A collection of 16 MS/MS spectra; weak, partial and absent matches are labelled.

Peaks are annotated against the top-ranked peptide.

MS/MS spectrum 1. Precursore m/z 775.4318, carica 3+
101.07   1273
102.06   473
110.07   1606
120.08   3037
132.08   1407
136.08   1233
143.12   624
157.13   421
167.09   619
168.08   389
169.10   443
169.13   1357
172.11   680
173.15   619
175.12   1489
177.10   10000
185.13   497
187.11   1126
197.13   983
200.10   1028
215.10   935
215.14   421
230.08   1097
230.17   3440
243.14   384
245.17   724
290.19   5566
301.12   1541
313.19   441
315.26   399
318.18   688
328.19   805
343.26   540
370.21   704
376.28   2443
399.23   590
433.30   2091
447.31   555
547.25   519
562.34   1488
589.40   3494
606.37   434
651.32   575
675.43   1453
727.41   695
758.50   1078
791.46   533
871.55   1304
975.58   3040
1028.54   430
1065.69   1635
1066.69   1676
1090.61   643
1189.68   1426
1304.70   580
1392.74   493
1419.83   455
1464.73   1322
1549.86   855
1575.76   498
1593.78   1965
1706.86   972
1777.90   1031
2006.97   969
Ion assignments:
imm(Q) 101.07
imm(E) 102.06
imm(H) 110.07
imm(F) 120.08
a2 187.11
b2 215.10
tag ion 230.17
b3 328.19
y1 376.28
b4 399.23
y2 433.30
y3 562.34
y4 675.43
y6 871.55
Top candidate: DVIALSQQHGISGFPVLEGK[+229.1629]
Conf.: 90%
Mods: a TMT 6/10/11-plex tag on K20; Calculated monoisotopic mass: 2323.2739 Da; Share of listed intensity explained: 27%; Precursor neutral mass: 2323.274 Da

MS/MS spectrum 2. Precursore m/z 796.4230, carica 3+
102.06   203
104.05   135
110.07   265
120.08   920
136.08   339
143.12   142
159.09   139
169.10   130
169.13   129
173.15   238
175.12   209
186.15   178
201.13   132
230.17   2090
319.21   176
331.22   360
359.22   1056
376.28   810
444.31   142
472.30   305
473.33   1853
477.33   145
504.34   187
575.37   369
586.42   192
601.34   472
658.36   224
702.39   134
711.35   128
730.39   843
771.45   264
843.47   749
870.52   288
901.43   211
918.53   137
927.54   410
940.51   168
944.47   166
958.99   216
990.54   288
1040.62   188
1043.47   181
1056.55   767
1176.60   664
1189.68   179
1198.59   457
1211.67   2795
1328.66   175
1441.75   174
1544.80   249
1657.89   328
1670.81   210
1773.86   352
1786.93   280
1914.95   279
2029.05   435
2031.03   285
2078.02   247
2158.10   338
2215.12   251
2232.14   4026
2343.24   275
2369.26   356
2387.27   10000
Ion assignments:
imm(E) 102.06
imm(M) 104.05
imm(F) 120.08
tag ion 230.17
a1 331.22
b1 359.22
y1 376.28
a2 444.31
b2 472.30
y2 473.33
y3 586.42
b3 601.34
a4 702.39
b4 730.39
b5 843.47
y7 918.53
b6 990.54
y10 1189.68
b8 1198.59
y13 1544.80
y14 1657.89
b14 1670.81
y15 1786.93
b16 1914.95
y17 2029.05
precursor 2387.27
Top candidate: [+229.1629]-EIEELFADGTISGGMLPK[+229.1629] with a sodium ion in place of a proton (+21.982 Da); the site is not settled
Conf.: 90%
Precursor neutral mass: 2386.247 Da

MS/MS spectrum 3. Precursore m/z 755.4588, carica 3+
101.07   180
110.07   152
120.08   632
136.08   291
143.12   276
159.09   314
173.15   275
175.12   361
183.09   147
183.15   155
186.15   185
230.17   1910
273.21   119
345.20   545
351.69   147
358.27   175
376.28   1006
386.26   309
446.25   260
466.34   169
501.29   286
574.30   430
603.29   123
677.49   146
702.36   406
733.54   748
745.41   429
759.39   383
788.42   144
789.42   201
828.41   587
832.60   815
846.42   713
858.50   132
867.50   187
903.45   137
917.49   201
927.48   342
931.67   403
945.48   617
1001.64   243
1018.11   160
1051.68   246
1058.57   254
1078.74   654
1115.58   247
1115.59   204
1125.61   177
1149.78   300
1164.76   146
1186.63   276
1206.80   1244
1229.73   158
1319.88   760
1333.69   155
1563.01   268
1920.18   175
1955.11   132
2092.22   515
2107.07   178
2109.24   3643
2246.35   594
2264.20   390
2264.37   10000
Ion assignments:
imm(Q) 101.07
imm(F) 120.08
tag ion 230.17
b1 345.20
y1-H2O 358.27
y1 376.28
b2 446.25
y4 2+ 466.34
b3 574.30
b4 702.36
y2 733.54
b5 759.39
b6-H2O 828.41
y3 832.60
b6 846.42
a7 917.49
b7-H2O 927.48
y4 931.67
b7 945.48
b8 1058.57
y5 1078.74
b9 1115.58
y6 1149.78
b10 1186.63
y7 1206.80
y8 1319.88
b11 1333.69
y11 1563.01
y14 1920.18
precursor 2264.37
Top candidate: [+229.1629]-DTQQGSVIGAFVVK[+229.1629]K[+229.1629]
Conf.: 99%
Mods: a TMT 6/10/11-plex tag on the N-terminus, a TMT 6/10/11-plex tag on K14 and a TMT 6/10/11-plex tag on K15; Calculated monoisotopic mass: 2263.3509 Da; Share of listed intensity explained: 69%; Precursor neutral mass: 2263.355 Da

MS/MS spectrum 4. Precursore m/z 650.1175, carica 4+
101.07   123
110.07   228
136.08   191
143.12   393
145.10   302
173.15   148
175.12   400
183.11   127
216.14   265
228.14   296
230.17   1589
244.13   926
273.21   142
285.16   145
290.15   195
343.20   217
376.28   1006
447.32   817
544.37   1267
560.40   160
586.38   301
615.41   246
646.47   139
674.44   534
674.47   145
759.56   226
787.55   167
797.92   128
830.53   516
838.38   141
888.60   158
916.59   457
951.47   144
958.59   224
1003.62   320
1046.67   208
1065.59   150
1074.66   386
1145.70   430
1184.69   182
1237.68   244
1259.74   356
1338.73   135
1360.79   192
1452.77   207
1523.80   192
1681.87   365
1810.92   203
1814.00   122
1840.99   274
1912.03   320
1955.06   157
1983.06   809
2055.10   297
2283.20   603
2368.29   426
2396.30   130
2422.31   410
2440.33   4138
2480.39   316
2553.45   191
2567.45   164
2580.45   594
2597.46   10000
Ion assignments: -
Top candidate: no confident match
Precursor neutral mass: 2596.441 Da

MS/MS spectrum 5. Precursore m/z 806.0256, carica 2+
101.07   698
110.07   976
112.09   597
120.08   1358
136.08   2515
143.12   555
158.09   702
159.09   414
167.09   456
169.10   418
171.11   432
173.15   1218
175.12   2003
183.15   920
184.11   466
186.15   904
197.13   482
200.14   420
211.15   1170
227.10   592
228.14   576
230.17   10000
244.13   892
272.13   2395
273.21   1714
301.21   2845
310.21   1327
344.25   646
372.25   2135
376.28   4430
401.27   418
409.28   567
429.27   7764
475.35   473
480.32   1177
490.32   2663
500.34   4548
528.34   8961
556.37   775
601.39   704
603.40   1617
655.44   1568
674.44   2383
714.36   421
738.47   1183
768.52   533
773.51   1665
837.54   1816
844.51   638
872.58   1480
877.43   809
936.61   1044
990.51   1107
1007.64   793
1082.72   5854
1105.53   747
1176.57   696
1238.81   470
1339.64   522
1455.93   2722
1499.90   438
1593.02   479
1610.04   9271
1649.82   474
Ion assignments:
internal-VA-CO 143.12
internal-VA 171.11
internal-PI-CO 183.15
internal-VP 197.13
internal-IN-CO 200.14
internal-PI 211.15
internal-IN 228.14
tag ion 230.17
a1 273.21
b1 301.21
internal-VPI 310.21
a2 344.25
b2 372.25
y1 376.28
a3 401.27
internal-VPIV 409.28
b3 429.27
internal-PIVVA 480.32
y2 490.32
a4 500.34
b4 528.34
y3 603.40
y4 674.44
b6 738.47
y5 773.51
b7 837.54
y6 872.58
b8 936.61
b9 1007.64
y8 1082.72
y10 1238.81
precursor 1610.04
Top candidate: [+229.1629]-AAGVPIVVAINK[+229.1629] as its M+1 isotope
Conf.: 99%
Mods: a TMT 6/10/11-plex tag on the N-terminus and a TMT 6/10/11-plex tag on K12; Calculated monoisotopic mass: 1609.0333 Da; Share of listed intensity explained: 73%; Precursor neutral mass: 1610.037 Da (M+1 peak)

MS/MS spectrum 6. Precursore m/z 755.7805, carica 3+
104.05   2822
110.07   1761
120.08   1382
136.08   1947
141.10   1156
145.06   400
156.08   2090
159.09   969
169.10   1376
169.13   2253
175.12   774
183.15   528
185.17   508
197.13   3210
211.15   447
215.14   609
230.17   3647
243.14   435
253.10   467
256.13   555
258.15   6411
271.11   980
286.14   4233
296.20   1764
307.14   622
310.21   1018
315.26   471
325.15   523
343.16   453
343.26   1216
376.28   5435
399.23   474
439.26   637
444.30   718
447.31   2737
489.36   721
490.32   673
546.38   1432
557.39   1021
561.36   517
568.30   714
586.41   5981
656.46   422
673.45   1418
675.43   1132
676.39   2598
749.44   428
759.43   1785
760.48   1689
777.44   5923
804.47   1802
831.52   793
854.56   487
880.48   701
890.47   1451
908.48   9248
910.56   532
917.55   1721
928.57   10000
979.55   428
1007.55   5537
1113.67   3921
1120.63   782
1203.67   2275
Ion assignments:
imm(M) 104.05
imm(F) 120.08
internal-PI-CO 183.15
internal-IT-H2O 197.13
internal-PI 211.15
internal-IT 215.14
tag ion 230.17
a1 315.26
internal-ASSP 343.16
b1 343.26
y1 376.28
y2 489.36
b2 490.32
b3 561.36
y3 586.41
y4 673.45
b4 676.39
precursor-H2O 3+ 749.44
b5-H2O 759.43
y5 760.48
b5 777.44
y6 831.52
a6 880.48
b6-H2O 890.47
b6 908.48
a7 979.55
b7 1007.55
b8 1120.63
b9-H2O 1203.67
Top candidate: [+229.1629]-LFADTMVITVP[+15.9949]ASSPIK[+229.1629] as its M+1 isotope
Conf.: 90%
Mods: a TMT 6/10/11-plex tag on the N-terminus, oxidation on P11 and a TMT 6/10/11-plex tag on K17; Calculated monoisotopic mass: 2263.2903 Da; Share of listed intensity explained: 52%; Precursor neutral mass: 2264.320 Da (M+1 peak)

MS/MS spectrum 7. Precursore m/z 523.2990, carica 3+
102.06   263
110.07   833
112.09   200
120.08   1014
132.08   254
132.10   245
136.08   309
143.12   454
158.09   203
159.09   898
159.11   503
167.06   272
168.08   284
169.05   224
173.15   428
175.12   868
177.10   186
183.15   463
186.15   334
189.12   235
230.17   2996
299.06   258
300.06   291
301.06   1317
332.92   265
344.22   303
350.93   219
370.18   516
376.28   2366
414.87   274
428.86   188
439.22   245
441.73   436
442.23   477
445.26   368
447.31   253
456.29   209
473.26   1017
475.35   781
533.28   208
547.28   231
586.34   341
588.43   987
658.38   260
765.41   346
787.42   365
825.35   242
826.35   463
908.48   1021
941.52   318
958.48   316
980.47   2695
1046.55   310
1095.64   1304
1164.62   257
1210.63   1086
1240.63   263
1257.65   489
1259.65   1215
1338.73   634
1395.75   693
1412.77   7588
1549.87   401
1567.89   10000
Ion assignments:
imm(E) 102.06
imm(W) 159.09
tag ion 230.17
b2 344.22
y1 376.28
a3 445.26
b3 473.26
y2 475.35
b4 586.34
y3 588.43
b7 980.47
y7 1095.64
precursor 1567.89
Top candidate: [+229.1629]-GGEIWADLVK[+229.1629] plus a sodium ion in place of a proton (+21.982 Da), site not determined
Conf.: 90%
Precursor neutral mass: 1566.875 Da

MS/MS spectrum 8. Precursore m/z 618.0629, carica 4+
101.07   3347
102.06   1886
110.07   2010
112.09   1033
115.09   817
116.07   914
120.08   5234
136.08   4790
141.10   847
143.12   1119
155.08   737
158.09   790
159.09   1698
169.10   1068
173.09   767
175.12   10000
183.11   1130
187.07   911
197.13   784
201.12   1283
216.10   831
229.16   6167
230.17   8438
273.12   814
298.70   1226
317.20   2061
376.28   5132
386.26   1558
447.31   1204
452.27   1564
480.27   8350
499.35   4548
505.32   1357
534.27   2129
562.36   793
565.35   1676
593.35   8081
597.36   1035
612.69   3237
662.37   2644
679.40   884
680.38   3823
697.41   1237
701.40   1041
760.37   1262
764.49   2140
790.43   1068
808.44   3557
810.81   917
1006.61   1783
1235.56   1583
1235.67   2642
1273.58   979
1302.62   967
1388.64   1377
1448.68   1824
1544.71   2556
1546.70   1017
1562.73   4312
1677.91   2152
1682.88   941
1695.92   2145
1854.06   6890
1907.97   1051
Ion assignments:
imm(Q) 101.07
imm(R-NH3) 112.09
imm(F) 120.08
imm(Y) 136.08
internal-AP-CO 141.10
y1-NH3 158.09
internal-AP 169.10
y1 175.12
internal-LS-H2O 183.11
internal-LS 201.12
internal-SQ 216.10
tag ion 230.17
y2-NH3 273.12
b1 317.20
a2 452.27
b2 480.27
y4 534.27
a3 565.35
b3 593.35
b4-H2O 662.37
b4 680.38
b5-H2O 790.43
b5 808.44
y11-H2O 1302.62
y13 1448.68
y14-H2O 1544.71
y14 1562.73
Top candidate: [+229.1629]-SYLSQVNGAPALQLPEPFDR plus a calcium ion in place of two protons (+37.947 Da), site not determined
Conf.: 40%
Competing matches: other, 60%
Precursor neutral mass: 2468.222 Da

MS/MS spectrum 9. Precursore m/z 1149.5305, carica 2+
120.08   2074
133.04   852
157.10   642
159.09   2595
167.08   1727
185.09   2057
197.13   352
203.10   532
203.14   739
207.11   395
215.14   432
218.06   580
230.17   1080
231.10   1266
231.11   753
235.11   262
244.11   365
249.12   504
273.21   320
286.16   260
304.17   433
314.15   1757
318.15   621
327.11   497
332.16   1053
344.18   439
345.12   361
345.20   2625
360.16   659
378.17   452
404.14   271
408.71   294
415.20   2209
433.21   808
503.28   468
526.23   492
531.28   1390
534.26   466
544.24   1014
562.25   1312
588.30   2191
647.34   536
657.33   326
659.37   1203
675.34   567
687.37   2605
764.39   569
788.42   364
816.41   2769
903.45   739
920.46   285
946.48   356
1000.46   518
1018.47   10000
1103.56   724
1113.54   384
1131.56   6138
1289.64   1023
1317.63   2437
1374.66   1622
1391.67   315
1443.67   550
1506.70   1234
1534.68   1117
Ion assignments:
imm(F) 120.08
imm(C(cam)) 133.04
internal-GV 157.10
imm(W) 159.09
internal-PS-H2O 167.08
internal-PS 185.09
internal-TE-CO 203.10
y2 203.14
internal-SF-CO 207.11
internal-GC[+57.0215] 218.06
tag ion 230.17
internal-TE 231.10
internal-FT-H2O 231.11
internal-SF 235.11
internal-WG 244.11
internal-FT 249.12
internal-PSF-H2O 314.15
internal-C[+57.0215]PS-H2O 327.11
internal-PSF 332.16
internal-TEL 344.18
internal-C[+57.0215]PS 345.12
b1 345.20
internal-FTE-H2O 360.16
internal-FTE 378.17
internal-WGC[+57.0215] 404.14
internal-DLW 415.20
internal-PSFT 433.21
a2 503.28
b2 531.28
internal-PSFTE 562.25
b3 588.30
a4 659.37
internal-PSFTEL 675.34
b4 687.37
y7 764.39
a5 788.42
b5 816.41
b6 903.45
b7-H2O 1000.46
b7 1018.47
a8 1103.56
b8-H2O 1113.54
b8 1131.56
a9 1289.64
b9 1317.63
b10 1374.66
a11 1506.70
b11 1534.68
Top candidate: [+229.1629]-DWGVESDLWGC[+57.0215]PSFTELA
Conf.: 99%
Mods: a TMT 6/10/11-plex tag on the N-terminus and carbamidomethylation on C11; Calculated monoisotopic mass: 2297.0513 Da; Share of listed intensity explained: 90%; Precursor neutral mass: 2297.046 Da

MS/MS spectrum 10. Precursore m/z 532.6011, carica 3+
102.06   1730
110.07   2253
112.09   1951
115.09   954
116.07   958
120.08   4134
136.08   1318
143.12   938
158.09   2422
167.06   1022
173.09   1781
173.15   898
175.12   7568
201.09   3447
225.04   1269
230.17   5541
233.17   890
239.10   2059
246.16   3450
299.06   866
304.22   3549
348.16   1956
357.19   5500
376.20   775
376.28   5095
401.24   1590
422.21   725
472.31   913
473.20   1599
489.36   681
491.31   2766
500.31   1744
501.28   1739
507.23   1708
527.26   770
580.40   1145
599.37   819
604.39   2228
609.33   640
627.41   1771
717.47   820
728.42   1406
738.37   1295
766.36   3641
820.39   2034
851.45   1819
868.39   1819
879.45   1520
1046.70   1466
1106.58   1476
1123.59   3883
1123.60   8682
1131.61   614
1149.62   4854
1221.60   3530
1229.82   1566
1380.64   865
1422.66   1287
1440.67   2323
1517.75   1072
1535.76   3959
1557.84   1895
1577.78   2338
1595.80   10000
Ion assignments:
imm(E) 102.06
imm(R-NH3) 112.09
y1-NH3 158.09
y1 175.12
tag ion 230.17
y2 246.16
y3-H2O 357.19
b2 401.24
a3 472.31
y4-NH3 473.20
b3 500.31
b4 599.37
a5 738.37
b5 766.36
a6 851.45
b6 879.45
b9 1106.58
b10 1221.60
precursor 1595.80
Top candidate: [+229.1629]-GNVVELVAGDEAR with a calcium ion in place of two protons (+37.947 Da); the site is not settled
Conf.: 90%
Precursor neutral mass: 1594.781 Da

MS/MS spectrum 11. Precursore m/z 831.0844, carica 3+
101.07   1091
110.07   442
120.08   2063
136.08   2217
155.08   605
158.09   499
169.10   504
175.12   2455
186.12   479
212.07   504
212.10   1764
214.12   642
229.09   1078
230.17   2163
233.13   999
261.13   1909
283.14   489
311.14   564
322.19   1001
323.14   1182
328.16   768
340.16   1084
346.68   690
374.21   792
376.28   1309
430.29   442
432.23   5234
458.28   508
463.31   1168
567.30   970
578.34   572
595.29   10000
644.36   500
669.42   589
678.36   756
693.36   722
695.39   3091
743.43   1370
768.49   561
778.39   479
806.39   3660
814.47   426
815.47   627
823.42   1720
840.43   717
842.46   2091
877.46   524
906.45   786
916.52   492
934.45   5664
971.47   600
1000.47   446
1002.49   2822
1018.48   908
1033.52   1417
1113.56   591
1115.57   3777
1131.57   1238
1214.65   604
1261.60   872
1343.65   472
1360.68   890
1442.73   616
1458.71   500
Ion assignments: -
Top candidate: unidentified
Precursor neutral mass: 2490.231 Da

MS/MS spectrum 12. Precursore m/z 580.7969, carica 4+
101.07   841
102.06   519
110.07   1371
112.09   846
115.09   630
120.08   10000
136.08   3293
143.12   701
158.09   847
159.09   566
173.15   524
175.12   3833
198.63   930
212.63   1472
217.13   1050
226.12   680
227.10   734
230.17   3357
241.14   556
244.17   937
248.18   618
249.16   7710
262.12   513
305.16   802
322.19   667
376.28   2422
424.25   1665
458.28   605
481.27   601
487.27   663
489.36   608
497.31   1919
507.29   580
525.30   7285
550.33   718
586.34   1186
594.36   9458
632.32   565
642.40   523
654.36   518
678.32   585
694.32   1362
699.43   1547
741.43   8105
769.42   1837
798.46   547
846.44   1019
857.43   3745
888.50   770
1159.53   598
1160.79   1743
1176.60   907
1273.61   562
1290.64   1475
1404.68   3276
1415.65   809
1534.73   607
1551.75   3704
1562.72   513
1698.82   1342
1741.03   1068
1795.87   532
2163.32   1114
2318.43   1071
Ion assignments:
imm(Q) 101.07
imm(H) 110.07
imm(R-NH3) 112.09
imm(F) 120.08
imm(Y) 136.08
y1-NH3 158.09
y1 175.12
b1 2+ 212.63
internal-PQ 226.12
tag ion 230.17
internal-FN 262.12
y2-NH3 305.16
y2 322.19
b1 424.25
a2 497.31
b2-H2O 507.29
b2 525.30
a3 594.36
y4 632.32
a4 741.43
b4 769.42
y6 857.43
y8 1176.60
y9-NH3 1273.61
y9 1290.64
y10 1404.68
y11-NH3 1534.73
y11 1551.75
y12 1698.82
y13 1795.87
Top candidate: [+229.1629]-H[+57.0215]TPFFNNYRPQFYFR
Conf.: 90%
Mods: a TMT 6/10/11-plex tag on the N-terminus and carbamidomethylation on H1; Calculated monoisotopic mass: 2319.1540 Da; Share of listed intensity explained: 68%; Precursor neutral mass: 2319.158 Da

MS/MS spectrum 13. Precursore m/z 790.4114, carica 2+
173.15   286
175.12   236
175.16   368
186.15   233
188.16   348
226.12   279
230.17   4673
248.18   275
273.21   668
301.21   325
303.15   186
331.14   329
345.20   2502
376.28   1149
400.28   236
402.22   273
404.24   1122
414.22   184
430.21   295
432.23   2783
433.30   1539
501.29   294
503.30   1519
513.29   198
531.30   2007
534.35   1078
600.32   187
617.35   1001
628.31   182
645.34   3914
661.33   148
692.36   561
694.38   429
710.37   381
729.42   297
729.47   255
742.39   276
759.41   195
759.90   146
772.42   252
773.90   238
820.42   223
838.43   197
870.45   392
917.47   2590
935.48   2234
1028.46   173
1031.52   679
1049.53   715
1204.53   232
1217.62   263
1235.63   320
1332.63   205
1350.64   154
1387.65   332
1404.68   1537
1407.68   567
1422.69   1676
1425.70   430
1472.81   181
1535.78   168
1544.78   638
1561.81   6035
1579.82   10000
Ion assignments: -
Top candidate: unassigned
Precursor neutral mass: 1578.808 Da

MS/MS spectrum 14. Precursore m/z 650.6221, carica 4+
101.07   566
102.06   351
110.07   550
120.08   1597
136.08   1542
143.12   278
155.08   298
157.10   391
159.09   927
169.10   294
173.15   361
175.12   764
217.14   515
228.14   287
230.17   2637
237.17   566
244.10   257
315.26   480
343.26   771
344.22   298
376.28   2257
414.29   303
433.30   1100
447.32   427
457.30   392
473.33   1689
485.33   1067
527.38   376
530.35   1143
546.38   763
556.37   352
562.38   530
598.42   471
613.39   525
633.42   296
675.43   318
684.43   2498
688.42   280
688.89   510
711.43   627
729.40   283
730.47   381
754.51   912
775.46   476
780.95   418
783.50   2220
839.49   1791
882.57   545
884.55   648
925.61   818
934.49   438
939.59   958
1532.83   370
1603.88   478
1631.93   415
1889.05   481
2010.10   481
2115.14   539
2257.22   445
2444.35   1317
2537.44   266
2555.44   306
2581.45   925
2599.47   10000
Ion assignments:
imm(Q) 101.07
imm(E) 102.06
imm(F) 120.08
internal-VGA 228.14
tag ion 230.17
y2 2+ 237.17
internal-GGE 244.10
b1 344.22
y1 376.28
b2 457.30
y2 473.33
y3 530.35
b3 556.37
b4 613.39
b5 684.43
y5 688.42
y6 775.46
b6 783.50
b7 882.57
b8 939.59
Top candidate: [+229.1629]-NIVGAVVGVQPFGGEGLSGTGPK[+229.1629] as its M+1 isotope
Conf.: 99%
Mods: a TMT 6/10/11-plex tag on the N-terminus and a TMT 6/10/11-plex tag on K23; Calculated monoisotopic mass: 2597.4583 Da; Share of listed intensity explained: 36%; Precursor neutral mass: 2598.459 Da (M+1 peak)

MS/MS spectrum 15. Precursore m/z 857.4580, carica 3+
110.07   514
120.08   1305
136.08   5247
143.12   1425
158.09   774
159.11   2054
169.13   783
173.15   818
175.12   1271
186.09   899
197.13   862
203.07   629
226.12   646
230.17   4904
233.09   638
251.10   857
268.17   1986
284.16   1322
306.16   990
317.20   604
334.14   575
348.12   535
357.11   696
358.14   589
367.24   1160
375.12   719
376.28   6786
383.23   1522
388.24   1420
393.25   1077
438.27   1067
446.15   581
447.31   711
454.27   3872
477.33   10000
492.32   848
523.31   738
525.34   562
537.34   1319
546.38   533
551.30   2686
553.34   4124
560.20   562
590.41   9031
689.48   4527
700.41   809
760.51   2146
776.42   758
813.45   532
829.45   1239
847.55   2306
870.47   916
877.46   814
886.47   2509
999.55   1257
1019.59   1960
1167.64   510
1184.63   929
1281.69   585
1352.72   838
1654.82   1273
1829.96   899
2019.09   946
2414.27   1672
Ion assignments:
imm(F) 120.08
imm(Y) 136.08
y1-NH3 158.09
y1 175.12
tag ion 230.17
y2 306.16
b1 317.20
b2 388.24
a3 523.31
b3 551.30
b5 776.42
b6 877.46
y6 1019.59
y8 1281.69
y9 1352.72
Top candidate: [+229.1629]-SAYPQTLN[+0.9840]LAFDK[+229.1629]VQEMR
Conf.: 75%
Competing matches: [+229.1629]-SAYPQTLNLAFDK[+229.1629]VQEMR as its M+1 isotope, 15%
Precursor neutral mass: 2569.352 Da

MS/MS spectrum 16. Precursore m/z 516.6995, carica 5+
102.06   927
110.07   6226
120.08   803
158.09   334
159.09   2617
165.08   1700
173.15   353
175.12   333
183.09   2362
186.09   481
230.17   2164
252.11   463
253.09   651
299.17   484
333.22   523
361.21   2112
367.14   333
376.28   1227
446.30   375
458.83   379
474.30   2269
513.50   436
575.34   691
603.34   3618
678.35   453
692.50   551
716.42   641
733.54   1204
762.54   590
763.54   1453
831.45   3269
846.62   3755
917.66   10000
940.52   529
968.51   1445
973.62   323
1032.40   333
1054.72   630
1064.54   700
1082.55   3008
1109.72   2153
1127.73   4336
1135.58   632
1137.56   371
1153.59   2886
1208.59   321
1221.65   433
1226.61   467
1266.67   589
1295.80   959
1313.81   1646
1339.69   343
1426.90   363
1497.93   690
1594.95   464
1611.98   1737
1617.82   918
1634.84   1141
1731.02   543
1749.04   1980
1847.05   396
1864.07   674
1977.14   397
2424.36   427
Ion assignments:
imm(E) 102.06
imm(H) 110.07
internal-NA-CO 158.09
imm(W) 159.09
internal-NA 186.09
tag ion 230.17
internal-HN 252.11
internal-DH 253.09
a1 333.22
b1 361.21
internal-DHN 367.14
y1 376.28
a2 446.30
b2 474.30
a3 575.34
b3 603.34
b4 716.42
y2 733.54
b5 831.45
y3 846.62
y4 917.66
a6 940.52
b6 968.51
y5 1054.72
b7-H2O 1064.54
b7 1082.55
b8-H2O 1135.58
b8 1153.59
y12 1977.14
Top candidate: [+229.1629]-MIELDHNAWWHALK[+229.1629]K[+229.1629]
Conf.: 75%
Competing matches: other, 25%
Precursor neutral mass: 2578.461 Da

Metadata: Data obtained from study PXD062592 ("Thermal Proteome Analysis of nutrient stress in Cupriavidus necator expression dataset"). Origin (species): Cupriavidus necator H16. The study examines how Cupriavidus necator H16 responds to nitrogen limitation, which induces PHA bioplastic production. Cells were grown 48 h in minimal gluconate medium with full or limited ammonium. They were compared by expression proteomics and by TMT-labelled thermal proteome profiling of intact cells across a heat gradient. The digestion used trypsin. Data were collected on Q Exactive. The software merged each recognised isotope cluster into one peak at charge 1.